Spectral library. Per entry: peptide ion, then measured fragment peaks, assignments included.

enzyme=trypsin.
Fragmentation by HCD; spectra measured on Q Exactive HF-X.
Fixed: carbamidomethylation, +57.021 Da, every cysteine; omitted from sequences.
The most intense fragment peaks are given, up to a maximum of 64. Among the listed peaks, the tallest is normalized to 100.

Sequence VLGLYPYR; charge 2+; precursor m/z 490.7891
120.083 | 5
129.104 | 12
130.088 | 9
136.078 | 9 immonium Y
143.120 | 26 int(LG-CO)
147.115 | 14
171.115 | 5 int(LG)
173.131 | 2
175.121 | 7 y1
185.167 | 62 a2
187.110 | 11
213.163 | 20 b2
215.106 | 2
233.134 | 2 int(YP-CO)
235.148 | 1
260.200 | 9
261.128 | 2 int(YP)
270.185 | 15 b3
278.118 | 2
278.153 | 1
284.200 | 3 int(LGL)
290.154 | 2
299.657 | 1 y4(2+)
300.925 | 3
334.181 | 2 int(GLY)
351.701 | 1
355.275 | 4
362.143 | 2
374.246 | 3
399.211 | 2
405.717 | 7
409.193 | 2
418.214 | 9 y3-NH3
419.272 | 1
427.203 | 5
435.241 | 20 y3
444.232 | 3
473.254 | 2
476.258 | 2
481.767 | 3
482.261 | 4
506.276 | 2
507.203 | 1
537.310 | 5
581.278 | 2 y4-NH3
590.271 | 1
598.307 | 26 y4
607.295 | 6
619.354 | 2
647.292 | 1
664.312 | 2
684.383 | 1
702.394 | 3
704.314 | 4
711.393 | 7 y5
721.339 | 7
751.389 | 1 y6-NH3
766.396 | 3
768.414 | 100 y6
779.410 | 2
810.425 | 11
817.402 | 2
834.420 | 1
881.500 | 12 y7
How sure: confident

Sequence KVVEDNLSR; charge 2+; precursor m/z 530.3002
101.072 | 4
101.109 | 5 a1
105.067 | 10
120.082 | 7
129.104 | 100
130.088 | 29
136.063 | 4
147.115 | 42
169.136 | 12
175.122 | 9 y1
181.063 | 6
183.151 | 12
199.074 | 5
202.085 | 6
210.091 | 12
210.163 | 4 b2-H2O
211.147 | 4 b2-NH3
216.101 | 14
217.084 | 5
228.174 | 9 b2
233.135 | 17
238.085 | 4
256.095 | 4
260.200 | 26
300.919 | 4
313.118 | 7
331.129 | 5
402.215 | 5
446.267 | 8
460.246 | 16
462.896 | 6
474.269 | 8
481.240 | 5
481.572 | 4
485.168 | 4
486.912 | 4
487.249 | 7
489.285 | 9 y4
498.221 | 5
503.336 | 11
512.256 | 4
513.284 | 4
520.763 | 7
521.258 | 10
521.785 | 10 prec-NH3(2+)
574.367 | 9
584.322 | 6
590.787 | 5
604.313 | 10 y5
632.391 | 20
634.313 | 5
689.393 | 8
712.380 | 5
731.453 | 13
732.386 | 5
733.358 | 17 y6
773.425 | 4
782.440 | 4
799.333 | 22
826.424 | 11
832.426 | 58 y7
846.434 | 6
912.417 | 4
931.497 | 25 y8
How sure: confident

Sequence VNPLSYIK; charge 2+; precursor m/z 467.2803
110.073 | 3
113.072 | 3
120.083 | 19
127.088 | 6
129.104 | 15 y1-H2O
130.088 | 9 y1-NH3
136.078 | 21 immonium Y
143.120 | 3
147.115 | 20 y1
157.136 | 9
161.076 | 3
169.099 | 28
171.115 | 4
173.131 | 29 int(LS-CO)
175.121 | 7
183.152 | 16 int(PL-CO)
185.130 | 4
186.126 | 15 a2
197.095 | 31 b2-NH3
201.126 | 9 int(LS)
204.137 | 4
211.147 | 10 int(PL)
214.121 | 40 b2
219.152 | 3
229.157 | 3
249.163 | 10 int(YI-CO)
251.105 | 3 int(SY)
260.200 | 6 y2
277.157 | 3 int(YI)
280.169 | 4 int(PLS-H2O)
298.180 | 8 int(PLS)
300.939 | 9
308.165 | 15
317.222 | 5
336.159 | 6
360.723 | 52 y6(2+)
364.190 | 3 int(LSY)
400.718 | 8
403.234 | 3
415.237 | 3
418.834 | 3
421.164 | 3
423.266 | 6 y3
433.251 | 6
443.235 | 10
461.244 | 19 int(PLSY)
510.298 | 25 y4
518.263 | 9
527.363 | 12
546.336 | 7
561.324 | 6
574.329 | 9 int(PLSYI)
598.399 | 3
617.334 | 7
623.384 | 16 y5
702.429 | 3 y6-H2O
720.438 | 100 y6
748.406 | 7
764.403 | 4
819.428 | 3
821.427 | 9
834.487 | 8 y7
921.455 | 3
933.547 | 3 prec
How sure: confident

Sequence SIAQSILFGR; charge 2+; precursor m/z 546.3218
101.073 | 4 immonium Q
104.055 | 2
110.073 | 2
120.082 | 10 immonium F
128.109 | 3
129.104 | 5
130.088 | 2
136.077 | 10
145.099 | 4
147.115 | 3
155.120 | 2
157.136 | 11 int(IA-CO)
173.096 | 5
173.131 | 100 a2
175.121 | 6 y1
177.104 | 8
183.079 | 7
185.131 | 9 int(IA)
200.106 | 13 int(AQ)
201.126 | 43 b2
215.142 | 2
218.153 | 2
229.121 | 2
232.143 | 8 y2
242.154 | 2
243.135 | 2
244.136 | 2
244.168 | 4 a3
269.128 | 3 int(AQS-H2O)
270.149 | 2
272.163 | 8 b3
287.138 | 4 int(AQS)
289.190 | 3
300.952 | 3
314.176 | 5
362.187 | 2 y3-NH3
379.214 | 14 y3
382.212 | 4 b4-H2O
395.207 | 3
400.227 | 2 b4
401.738 | 6 y7-H2O(2+)
427.259 | 2
437.752 | 2 y8-NH3(2+)
492.299 | 22 y4
494.275 | 2
551.301 | 10
605.385 | 14 y5
609.288 | 2
610.300 | 2
664.387 | 5
674.406 | 2 y6-H2O
691.375 | 3
692.418 | 50 y6
723.387 | 2
777.472 | 4
802.469 | 2 y7-H2O
803.451 | 6 y7-NH3
820.478 | 21 y7
856.483 | 2
873.505 | 2 y8-H2O
874.490 | 4 y8-NH3
886.452 | 3
891.515 | 61 y8
906.515 | 4
How sure: confident